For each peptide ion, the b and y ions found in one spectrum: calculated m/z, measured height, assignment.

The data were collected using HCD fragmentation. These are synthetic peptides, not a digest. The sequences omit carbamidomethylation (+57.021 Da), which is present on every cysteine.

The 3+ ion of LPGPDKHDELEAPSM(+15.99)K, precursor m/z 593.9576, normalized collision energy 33
785.364 100 [y14^2], 495.238 98 [b9^2], 478.233 97 [y4], 549.270 73 [y5], 147.113 68 [y1],
833.891 66 [y15^2], 678.313 58 [y6], 211.144 51 [b2], 756.854 43 [y13^2], 791.397 39 [y7],
616.301 34 [b11^2], 294.148 29 [y2], 551.780 27 [b10^2], 920.439 23 [y8], 480.245 22 [b5],
381.180 22 [y3], 651.820 20 [b12^2], 586.766 20 [y10^2], 268.166 20 [b3], 1035.466 16 [y9],
430.717 14 [b8^2], 518.237 13 [y9^2]

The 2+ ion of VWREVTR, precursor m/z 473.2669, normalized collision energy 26
175.119 100 [y1], 771.415 86 [b6], 504.278 52 [y4], 571.299 41 [b4], 286.153 36 [b4^2],
286.155 36 [b2], 375.235 35 [y3], 670.367 33 [b5], 423.733 32 [y6^2], 442.256 27 [b3],
330.693 16 [y5^2], 276.167 10 [y2], 660.379 7 [y5]

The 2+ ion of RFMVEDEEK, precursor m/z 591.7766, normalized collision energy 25
907.398 100 [b7], 778.355 74 [b6], 1036.440 70 [b8], 276.155 67 [y2], 147.113 44 [y1],
405.198 34 [y3], 663.328 28 [b5], 520.225 17 [y4], 534.286 13 [b4], 1026.445 7 [y8],
649.268 6 [y5], 435.217 4 [b3], 454.203 2 [b7^2], 518.724 2 [b8^2], 304.177 2 [b2],
389.681 2 [b6^2], 748.336 2 [y6]

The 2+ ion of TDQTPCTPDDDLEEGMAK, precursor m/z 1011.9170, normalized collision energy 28
789.327 100 [y14^2], 1219.515 53 [y11], 1577.646 51 [y14], 446.188 44 [b4], 345.140 21 [b3],
839.850 18 [y15^2], 1320.562 15 [y12], 535.254 10 [y5], 804.319 8 [b7], 406.212 6 [y4],
903.880 5 [y16^2], 218.150 5 [y2], 892.408 5 [y8], 664.297 3 [y6], 1480.593 3 [y13],
1007.435 3 [y9], 217.082 3 [b2], 703.272 2 [b6], 1678.693 2 [y15], 147.113 1 [y1]

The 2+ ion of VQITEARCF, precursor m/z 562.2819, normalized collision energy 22
896.429 100 [y7], 228.134 69 [b2], 783.345 59 [y6], 166.086 19 [y1], 341.218 17 [b3],
682.298 13 [y5], 512.748 11 [y8^2], 479.742 8 [b8^2], 442.266 6 [b4], 482.218 4 [y3],
798.447 3 [b7], 958.477 3 [b8], 326.117 3 [y2], 571.309 2 [b5], 448.718 2 [y7^2]

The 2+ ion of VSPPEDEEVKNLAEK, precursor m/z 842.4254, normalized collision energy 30
749.375 100 [y13^2], 792.891 8 [y14^2], 700.849 8 [y12^2], 1400.690 5 [y12], 276.155 2 [y2],
1174.595 1 [y10], 1059.568 1 [y9], 347.193 1 [y3], 574.320 1 [y5], 1303.638 1 [y11],
702.414 1 [y6], 1497.743 1 [y13], 147.113 1 [y1], 930.525 1 [y8], 187.108 1 [b2],
460.277 1 [y4], 1337.658 1 [b12], 652.322 1 [y11^2]

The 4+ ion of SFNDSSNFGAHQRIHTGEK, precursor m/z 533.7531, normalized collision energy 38
617.326 100 [y11^2], 690.860 71 [y12^2], 434.225 67 [y4], 553.297 55 [y9^2], 791.398 48 [y14^2],
147.113 46 [y1], 235.108 46 [b2], 834.914 46 [y15^2], 747.882 38 [y13^2], 571.283 36 [y5],
333.177 35 [y3], 588.815 24 [y10^2], 1105.586 20 [y9], 968.527 20 [y8], 840.469 17 [y7],
484.767 16 [y8^2], 892.427 14 [y16^2], 684.367 13 [y6], 276.155 12 [y2], 1233.645 12 [y11],
460.909 5 [y12^3]

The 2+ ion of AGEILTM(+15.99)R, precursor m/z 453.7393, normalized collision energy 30
536.286 100 [y4], 258.108 70 [b3], 423.202 66 [y3], 649.370 49 [y5], 129.066 35 [b2],
371.193 13 [b4], 835.434 11 [y7], 325.189 9 [y5^2], 322.154 8 [y2], 778.413 8 [y6],
175.119 8 [y1], 268.647 8 [y4^2], 484.277 1 [b5]

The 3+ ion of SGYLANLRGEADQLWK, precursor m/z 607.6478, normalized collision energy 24
700.868 100 [y12^2], 757.410 86 [y13^2], 308.124 32 [b3], 608.328 25 [y10^2], 838.941 25 [y14^2],
665.349 22 [y11^2], 867.452 11 [y15^2], 421.208 6 [b4], 145.061 6 [b2], 551.786 3 [y9^2],
574.335 3 [y4], 492.245 3 [b5], 333.192 2 [y2], 946.463 2 [y8], 147.113 2 [y1],
760.399 2 [y6], 438.240 1 [b8^2], 689.362 1 [y5], 531.272 1 [b10^2], 719.372 1 [b7],
446.276 1 [y3], 744.876 1 [b14^2], 688.334 1 [b13^2], 606.288 1 [b6]

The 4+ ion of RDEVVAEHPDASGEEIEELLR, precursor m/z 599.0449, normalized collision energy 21
811.358 100 [b15^2], 659.372 55 [y5], 746.837 33 [b14^2], 530.330 31 [y4], 867.900 19 [b16^2],
386.732 14 [y6^2], 682.315 13 [b13^2], 288.203 11 [y2], 401.287 10 [y3], 653.805 10 [b12^2],
175.119 10 [y1], 772.456 8 [y6], 541.241 8 [b15^3], 621.950 6 [b17^3], 498.227 5 [b14^3],
578.936 4 [b16^3], 610.289 4 [b11^2], 451.253 3 [y7^2], 330.190 3 [y5^2], 996.943 3 [b18^2],
932.421 3 [b17^2], 901.499 2 [y7], 300.161 2 [b5^2]

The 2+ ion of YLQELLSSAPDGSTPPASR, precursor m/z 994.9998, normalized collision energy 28
984.474 100 [y10], 1229.576 71 [y13], 527.294 46 [y5], 1142.544 39 [y12], 1342.660 37 [y14],
1055.512 34 [y11], 772.395 27 [y8], 647.340 21 [b5], 534.256 19 [b4], 1455.744 12 [y15],
405.213 10 [b3], 760.424 9 [b6], 1584.786 8 [y16], 628.341 7 [y6], 277.155 6 [b2],
430.241 5 [y4], 887.422 4 [y9], 1005.525 4 [b9], 847.456 3 [b7], 262.151 3 [y2],
175.119 3 [y1], 1712.845 1 [y17]

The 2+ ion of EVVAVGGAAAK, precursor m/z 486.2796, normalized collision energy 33
474.267 100 [y6], 644.373 87 [y8], 573.336 64 [y7], 743.441 51 [y9], 229.118 45 [b2],
218.150 17 [y2], 289.187 16 [y3], 147.113 14 [y1], 417.246 11 [y5], 328.187 8 [b3],
360.224 6 [y4], 287.171 3 [y7^2], 842.509 1 [y10]

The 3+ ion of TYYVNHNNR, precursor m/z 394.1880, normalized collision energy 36
175.119 100 [y1], 654.307 84 [y5], 403.205 54 [y3], 527.250 42 [b4], 540.255 38 [y8^2],
540.264 38 [y4], 270.635 29 [y4^2], 753.375 27 [y6], 327.657 8 [y5^2]

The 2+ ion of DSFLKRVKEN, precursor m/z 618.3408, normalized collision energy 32
552.314 100 [b9^2], 560.827 87 [y9^2], 773.463 60 [y6], 487.793 53 [b8^2], 517.311 43 [y8^2],
886.547 37 [y7], 645.368 35 [y5], 350.135 32 [b3], 974.578 28 [b8], 443.777 24 [y7^2],
133.061 21 [y1], 390.198 18 [y3], 203.066 17 [b2], 747.415 15 [b6], 262.103 12 [y2],
846.483 11 [b7], 1033.615 10 [y8], 489.267 8 [y4], 463.219 8 [b4], 387.235 6 [y6^2],
1103.621 4 [b9], 423.745 1 [b7^2]